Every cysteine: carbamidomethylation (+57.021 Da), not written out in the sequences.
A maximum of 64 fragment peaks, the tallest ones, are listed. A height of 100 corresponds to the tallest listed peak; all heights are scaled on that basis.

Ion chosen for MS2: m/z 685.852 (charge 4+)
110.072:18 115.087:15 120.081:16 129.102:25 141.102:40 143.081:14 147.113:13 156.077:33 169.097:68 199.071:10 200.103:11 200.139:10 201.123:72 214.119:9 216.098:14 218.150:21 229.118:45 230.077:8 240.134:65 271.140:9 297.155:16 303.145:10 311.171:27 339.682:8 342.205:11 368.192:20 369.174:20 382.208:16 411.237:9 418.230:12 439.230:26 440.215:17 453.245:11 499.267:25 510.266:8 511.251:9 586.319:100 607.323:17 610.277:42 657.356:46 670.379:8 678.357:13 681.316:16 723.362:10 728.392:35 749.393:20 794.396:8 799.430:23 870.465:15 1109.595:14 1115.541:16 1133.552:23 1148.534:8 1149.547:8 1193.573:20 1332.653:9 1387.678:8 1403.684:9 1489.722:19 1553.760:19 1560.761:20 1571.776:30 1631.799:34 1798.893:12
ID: no reliable match
Measured neutral mass: 2739.379 Da

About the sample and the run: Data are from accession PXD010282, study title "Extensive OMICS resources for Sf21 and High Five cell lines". Species listed for the study: Spodoptera frugiperda and Trichoplusia ni. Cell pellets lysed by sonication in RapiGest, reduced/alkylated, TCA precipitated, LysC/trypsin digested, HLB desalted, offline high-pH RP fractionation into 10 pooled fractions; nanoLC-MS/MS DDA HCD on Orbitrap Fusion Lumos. Sample conditions: strain: Sf21; material: cells; extract: tryptic peptides, high pH reversed-phase prefractionated; method: MaxQuant Andromeda peak list, HCD FTMS. Proteolysis was carried out with trypsin. The software merged each recognised isotope cluster into one peak at charge 1.